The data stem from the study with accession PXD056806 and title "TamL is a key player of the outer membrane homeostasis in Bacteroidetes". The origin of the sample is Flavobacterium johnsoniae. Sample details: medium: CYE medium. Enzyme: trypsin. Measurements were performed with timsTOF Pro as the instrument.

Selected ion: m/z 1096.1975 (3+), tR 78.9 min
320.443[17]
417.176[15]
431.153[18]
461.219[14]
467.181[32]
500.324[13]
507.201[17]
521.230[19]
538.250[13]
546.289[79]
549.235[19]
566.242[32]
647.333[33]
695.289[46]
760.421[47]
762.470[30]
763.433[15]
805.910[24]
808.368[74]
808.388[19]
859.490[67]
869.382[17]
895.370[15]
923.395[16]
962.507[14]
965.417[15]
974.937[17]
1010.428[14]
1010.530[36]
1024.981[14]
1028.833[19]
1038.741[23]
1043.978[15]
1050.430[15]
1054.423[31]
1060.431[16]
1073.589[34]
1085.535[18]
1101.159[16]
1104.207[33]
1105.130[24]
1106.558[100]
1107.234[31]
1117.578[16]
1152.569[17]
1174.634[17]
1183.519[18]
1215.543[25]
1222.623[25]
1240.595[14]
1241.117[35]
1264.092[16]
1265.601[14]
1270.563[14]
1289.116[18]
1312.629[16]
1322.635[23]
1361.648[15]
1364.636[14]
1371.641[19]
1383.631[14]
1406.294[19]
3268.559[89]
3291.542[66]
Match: STYDVEIDMTNPNPVTSTFTDVVLTPNSTK
Confidence: 90%
Could also be: n/a
PTMs: none
Precursor error: +3.3 ppm
Explained intensity: 32%
Cleavages seen: 13 of 29
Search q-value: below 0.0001
From protein: Alpha-2-macroglobulin domain protein (SAMN05444388_101405, A0A1M5GGP9)
Location: 1382-1411
Order not fixed by the main ion series: S1-D4, T10-V15, T16-F19, D21-V22, P26-K30
Assignments: 467.181 is b4; 538.250 is a5; 546.289 is y5; 566.242 is b5; 647.333 is y6; 695.289 is b6; 760.421 is y7; 805.910 is y15++; 808.368 is b7; 859.490 is y8; 923.395 is b8; 1054.423 is b9; 1073.589 is y10; 1174.634 is y11